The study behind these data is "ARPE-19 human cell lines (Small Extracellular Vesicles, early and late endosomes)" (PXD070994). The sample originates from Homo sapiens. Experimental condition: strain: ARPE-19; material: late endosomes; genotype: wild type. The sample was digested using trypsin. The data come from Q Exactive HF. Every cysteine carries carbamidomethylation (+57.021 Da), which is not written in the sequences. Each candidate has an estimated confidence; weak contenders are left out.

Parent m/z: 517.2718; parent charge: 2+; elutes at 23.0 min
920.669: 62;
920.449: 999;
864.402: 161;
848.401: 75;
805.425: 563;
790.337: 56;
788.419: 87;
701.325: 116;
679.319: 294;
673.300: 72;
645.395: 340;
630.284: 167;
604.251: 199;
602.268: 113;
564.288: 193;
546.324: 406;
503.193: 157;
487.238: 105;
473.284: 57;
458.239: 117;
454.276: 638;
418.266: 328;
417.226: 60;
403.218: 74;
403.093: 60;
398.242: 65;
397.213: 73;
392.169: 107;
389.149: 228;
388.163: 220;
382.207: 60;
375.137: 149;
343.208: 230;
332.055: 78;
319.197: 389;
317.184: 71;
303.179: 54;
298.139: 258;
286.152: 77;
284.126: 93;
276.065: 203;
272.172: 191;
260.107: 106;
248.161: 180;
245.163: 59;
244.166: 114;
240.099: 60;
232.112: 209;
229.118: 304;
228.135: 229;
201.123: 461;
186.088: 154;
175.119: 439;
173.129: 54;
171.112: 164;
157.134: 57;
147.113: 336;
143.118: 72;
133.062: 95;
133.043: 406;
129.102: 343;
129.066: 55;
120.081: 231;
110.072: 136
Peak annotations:
147.113: y1 +K
248.161: y2 +T
319.197: y3 +A
418.266: y4 +V
546.324: y5 +Q
645.395: y6 +V
805.425: y7 +C
403.218: y7++
920.449: y8 +D
229.118: b2 +ID
389.149: b3 +C
129.102: y1-H2O
201.123: a2
388.163: CVQ internal
398.242: VQVA internal
503.193: DCVQ internal
133.043: C(cam) immonium
Sequence: IDCVQVATK
Assignment confidence: 99%
Modified residues: only the fixed ones; Formula: C43H76N12O15S; Monoisotopic mass: 1032.5274 Da; Source protein: Receptor-type tyrosine-protein phosphatase mu (PTPRM, P28827); Observed mass: 1032.529 Da; Residues the ladder does not order: none